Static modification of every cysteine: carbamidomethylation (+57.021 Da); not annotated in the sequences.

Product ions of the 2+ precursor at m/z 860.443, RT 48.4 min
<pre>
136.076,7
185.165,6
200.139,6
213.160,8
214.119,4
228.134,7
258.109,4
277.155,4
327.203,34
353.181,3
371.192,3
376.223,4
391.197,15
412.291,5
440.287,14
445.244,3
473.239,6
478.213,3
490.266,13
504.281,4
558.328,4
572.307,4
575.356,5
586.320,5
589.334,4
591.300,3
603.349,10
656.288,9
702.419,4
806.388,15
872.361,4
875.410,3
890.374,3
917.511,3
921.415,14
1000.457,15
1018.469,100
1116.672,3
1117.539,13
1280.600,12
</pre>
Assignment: IVNLYVPN[Deamidated]GSALDSEK, probability 99%
Molecular formula: C76H122N18O27; Monoisotopic mass: 1718.8727 Da; Share of listed intensity explained: 85%; Protein match: Exodeoxyribonuclease III (xthA, P74492); Precursor neutral mass: 1718.871 Da; Stretches of unproven order: I1-V2, G9-A11, D13-K16
Ion assignments:
<pre>
136.076,7 "Y immonium"
185.165,6 "a2+"
200.139,6 "int. NL-CO"
213.160,8 "b2+"
214.119,4 "int. VN"
228.134,7 "int. NL"
258.109,4 "?"
277.155,4 "int. LY"
327.203,34 "b3+"
353.181,3 "?"
371.192,3 "?"
376.223,4 "int. LYV"
391.197,15 "int. NLY"
412.291,5 "a4+"
440.287,14 "b4+"
445.244,3 "?"
473.239,6 "?"
478.213,3 "y4+"
490.266,13 "int. VNLY"
504.281,4 "?"
558.328,4 "?"
572.307,4 "?"
575.356,5 "a5+"
586.320,5 "b5-NH3+"
589.334,4 "?"
591.300,3 "y5+"
603.349,10 "b5+"
656.288,9 "?"
702.419,4 "b6+"
806.388,15 "y8+"
872.361,4 "?"
875.410,3 "?"
890.374,3 "?"
917.511,3 "?"
921.415,14 "y9+"
1000.457,15 "y10-H2O+"
1018.469,100 "y10+"
1116.672,3 "?"
1117.539,13 "y11+"
1280.600,12 "y12+"
</pre>

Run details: Source organism: Synechocystis sp. PCC 6803 substr. GT-I. The proteins underwent trypsin digestion. Mass spectrometer Q Exactive HF, fragmentation HCD.